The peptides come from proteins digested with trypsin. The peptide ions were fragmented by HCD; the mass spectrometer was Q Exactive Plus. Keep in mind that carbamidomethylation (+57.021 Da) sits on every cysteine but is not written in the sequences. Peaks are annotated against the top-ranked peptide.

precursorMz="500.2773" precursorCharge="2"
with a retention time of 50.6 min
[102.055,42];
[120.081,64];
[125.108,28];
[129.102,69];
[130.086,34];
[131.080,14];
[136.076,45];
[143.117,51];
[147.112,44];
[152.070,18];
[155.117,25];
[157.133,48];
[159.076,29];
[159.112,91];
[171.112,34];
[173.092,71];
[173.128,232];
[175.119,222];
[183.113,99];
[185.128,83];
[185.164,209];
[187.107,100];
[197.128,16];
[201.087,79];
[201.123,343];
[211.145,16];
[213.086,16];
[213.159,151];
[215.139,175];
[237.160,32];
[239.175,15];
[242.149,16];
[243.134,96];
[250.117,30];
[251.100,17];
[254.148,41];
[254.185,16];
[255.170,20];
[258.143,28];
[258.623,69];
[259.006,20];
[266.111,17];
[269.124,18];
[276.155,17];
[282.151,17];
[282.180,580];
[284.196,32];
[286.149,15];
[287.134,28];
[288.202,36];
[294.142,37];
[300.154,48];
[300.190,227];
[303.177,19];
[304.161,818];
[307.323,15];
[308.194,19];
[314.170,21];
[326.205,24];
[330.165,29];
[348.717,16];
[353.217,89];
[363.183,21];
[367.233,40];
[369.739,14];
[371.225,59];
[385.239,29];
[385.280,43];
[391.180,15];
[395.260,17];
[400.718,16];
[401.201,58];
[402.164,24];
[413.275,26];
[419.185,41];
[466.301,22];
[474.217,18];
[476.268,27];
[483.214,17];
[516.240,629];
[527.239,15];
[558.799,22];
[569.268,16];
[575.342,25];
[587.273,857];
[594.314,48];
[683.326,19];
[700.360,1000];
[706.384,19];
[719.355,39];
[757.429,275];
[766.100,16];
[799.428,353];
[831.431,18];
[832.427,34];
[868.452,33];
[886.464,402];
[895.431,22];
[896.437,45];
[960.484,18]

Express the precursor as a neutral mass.
Take the m/z, subtract 1.00728, multiply what remains by 2, and you get 998.540 Da.

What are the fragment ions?
175.119 y1 +R | 304.161 y2 +E | 419.185 y3 +D | 516.240 y4 +P | 258.623 y4^2+ | 587.273 y5 +A | 294.142 y5^2+ | 700.360 y6 +L | 799.428 y7 +V | 886.464 y8 +S | 201.123 b2 +LS | 300.190 b3 +V | 413.275 b4 +L | 286.149 y2-18 | 287.134 y2-17 | 402.164 y3-17 | 569.268 y5-18 | 868.452 y8-18 | 183.113 b2-18 | 282.180 b3-18 | 395.260 b4-18 | 466.301 b5-18 | 173.128 a2 | 385.280 a4 | 157.133 int LA-28 | 159.112 int SV-28 | 185.128 int LA | 185.164 int VL-28 | 187.107 int SV | 213.086 int PD | 213.159 int VL | 284.196 int VLA | 371.225 int SVLA | 102.055 Imm-E

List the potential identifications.
LSVLAPDER, probability 99%

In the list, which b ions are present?
b2, b3 and b4.